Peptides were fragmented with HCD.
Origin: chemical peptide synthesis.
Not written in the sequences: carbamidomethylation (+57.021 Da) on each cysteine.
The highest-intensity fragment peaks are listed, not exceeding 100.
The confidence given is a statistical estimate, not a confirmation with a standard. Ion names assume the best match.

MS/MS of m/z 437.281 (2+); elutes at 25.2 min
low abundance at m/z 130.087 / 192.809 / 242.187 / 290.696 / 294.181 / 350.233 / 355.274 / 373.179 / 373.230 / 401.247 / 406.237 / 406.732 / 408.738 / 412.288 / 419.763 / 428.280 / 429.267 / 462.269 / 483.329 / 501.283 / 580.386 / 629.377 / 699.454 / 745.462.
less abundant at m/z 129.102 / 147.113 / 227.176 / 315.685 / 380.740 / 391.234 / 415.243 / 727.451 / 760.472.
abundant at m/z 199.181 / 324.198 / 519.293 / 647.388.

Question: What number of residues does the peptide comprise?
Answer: 8 residues.

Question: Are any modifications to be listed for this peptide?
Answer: No, none to report.

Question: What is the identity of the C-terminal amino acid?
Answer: K (lysine).

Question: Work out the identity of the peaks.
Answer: 147.113 y1 +K; 294.181 y2 +F; 391.234 y3 +P; 462.269 y4 +A; 519.293 y5 +G; 647.388 y6 +K; 324.198 y6++; 760.472 y7 +L; 380.740 y7++; 227.176 b2 +LL; 355.274 b3 +K; 412.288 b4 +G; 483.329 b5 +A; 580.386 b6 +P; 290.696 b6++; 727.451 b7 +F; 129.102 y1-H2O; 130.087 y1-NH3; 315.685 y6-NH3++; 199.181 a2; 699.454 a7; 428.280 precursor-H2O++; 242.187 int(LK)

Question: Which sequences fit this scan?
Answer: LLKGAPFK - high

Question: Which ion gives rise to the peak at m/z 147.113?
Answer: The ion y1 accounts for m/z 147.113: the last residue (K), charge 1+.

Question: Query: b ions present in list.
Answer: b2, b3, b4, b5, b6 and b7.

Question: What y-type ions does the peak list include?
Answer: y1, y2, y3, y4, y5, y6 and y7.